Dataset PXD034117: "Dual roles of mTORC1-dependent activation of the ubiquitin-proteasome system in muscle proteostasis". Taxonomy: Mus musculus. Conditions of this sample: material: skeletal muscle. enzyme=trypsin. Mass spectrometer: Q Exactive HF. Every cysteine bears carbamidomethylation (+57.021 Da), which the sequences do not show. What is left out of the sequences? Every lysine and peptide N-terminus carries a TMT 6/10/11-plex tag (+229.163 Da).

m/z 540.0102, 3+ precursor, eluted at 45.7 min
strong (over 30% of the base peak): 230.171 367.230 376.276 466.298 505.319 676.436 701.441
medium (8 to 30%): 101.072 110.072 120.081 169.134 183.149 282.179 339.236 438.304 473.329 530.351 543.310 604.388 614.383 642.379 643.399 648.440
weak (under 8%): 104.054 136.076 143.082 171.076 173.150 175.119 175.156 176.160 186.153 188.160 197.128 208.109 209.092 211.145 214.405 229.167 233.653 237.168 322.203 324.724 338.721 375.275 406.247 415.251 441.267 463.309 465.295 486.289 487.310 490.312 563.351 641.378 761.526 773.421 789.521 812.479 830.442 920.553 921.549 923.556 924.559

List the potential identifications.
HVPLIQPVEK (0.99)

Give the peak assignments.
Imm-Q at 101.072, Imm-H at 110.072, internal VP-CO at 169.134, internal PL-CO at 183.149, internal VP at 197.128, internal PL at 211.145, whole tag at 230.171, b2²⁺ at 233.653, b3²⁺ at 282.179, b4²⁺ at 338.721, a1 at 339.236, b1 at 367.230, y1 at 376.276, y5-H2O²⁺ at 406.247, y5²⁺ at 415.251, a2 at 438.304, b2 at 466.298, y2-H2O at 487.310, y2 at 505.319, b3 at 563.351, y3 at 604.388, a4 at 648.440, b4 at 676.436, y4 at 701.441, a5 at 761.526, b5 at 789.521, y5-NH3 at 812.479
Further peaks fit a co-eluting peptide: GQAGVM[+15.9949]GFPGPK/3 at m/z 540.64, with y2 at 473.329, b3 at 486.289, y3 at 530.351, b4 at 543.310, b5 at 642.379